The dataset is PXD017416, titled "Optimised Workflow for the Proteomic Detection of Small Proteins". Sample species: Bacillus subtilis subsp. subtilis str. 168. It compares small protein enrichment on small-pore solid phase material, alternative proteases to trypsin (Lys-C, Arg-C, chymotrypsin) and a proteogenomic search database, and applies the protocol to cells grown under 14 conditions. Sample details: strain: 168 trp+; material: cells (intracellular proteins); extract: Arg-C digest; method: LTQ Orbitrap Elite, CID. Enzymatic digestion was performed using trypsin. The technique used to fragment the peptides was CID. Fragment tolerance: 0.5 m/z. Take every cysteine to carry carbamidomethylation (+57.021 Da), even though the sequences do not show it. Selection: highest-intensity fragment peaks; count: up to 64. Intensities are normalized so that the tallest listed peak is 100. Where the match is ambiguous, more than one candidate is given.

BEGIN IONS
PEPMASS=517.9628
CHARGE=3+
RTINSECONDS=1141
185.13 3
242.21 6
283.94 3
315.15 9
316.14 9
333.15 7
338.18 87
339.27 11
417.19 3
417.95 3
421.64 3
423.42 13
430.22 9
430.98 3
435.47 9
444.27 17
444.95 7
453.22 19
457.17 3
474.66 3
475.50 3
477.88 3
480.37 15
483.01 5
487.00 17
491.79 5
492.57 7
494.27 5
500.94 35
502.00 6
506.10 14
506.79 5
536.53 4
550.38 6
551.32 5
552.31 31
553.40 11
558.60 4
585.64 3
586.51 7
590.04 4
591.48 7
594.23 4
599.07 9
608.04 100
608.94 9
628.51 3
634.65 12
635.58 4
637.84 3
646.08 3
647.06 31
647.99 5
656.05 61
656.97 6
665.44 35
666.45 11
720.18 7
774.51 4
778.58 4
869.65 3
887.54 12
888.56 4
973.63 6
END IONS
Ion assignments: [(608.04, "b11^2+"), (338.18, "y2"), (656.05, "y11^2+"), (665.44, "y5"), (500.94, "b9^2+"), (552.31, "y4"), (647.06, "y11-H2O^2+"), (453.22, "y3"), (444.27, "b8^2+"), (480.37, "y12^3+"), (887.54, "b8"), (666.45, "y5 M+1"), (553.40, "y4 M+1"), (599.07, "b11-H2O^2+"), (435.47, "b8-H2O^2+"), (430.22, "a4"), (591.48, "y10^2+"), (586.51, "b5"), (242.21, "b2"), (550.38, "b10^2+"), (778.58, "y6"), (774.51, "b7"), (888.56, "b8 M+1")]
Matches:
* LKESKSTIIVDYR | 99%
Molecular formula: C69H118N18O22; Calculated mass: 1550.8668 Da; Share of listed intensity explained: 69%; Backbone bonds with an ion: 9 of 12; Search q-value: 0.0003; Protein's organism: Bacillus subtilis; Residues the ladder does not order: S4-K5, S6-T7, Y12-R13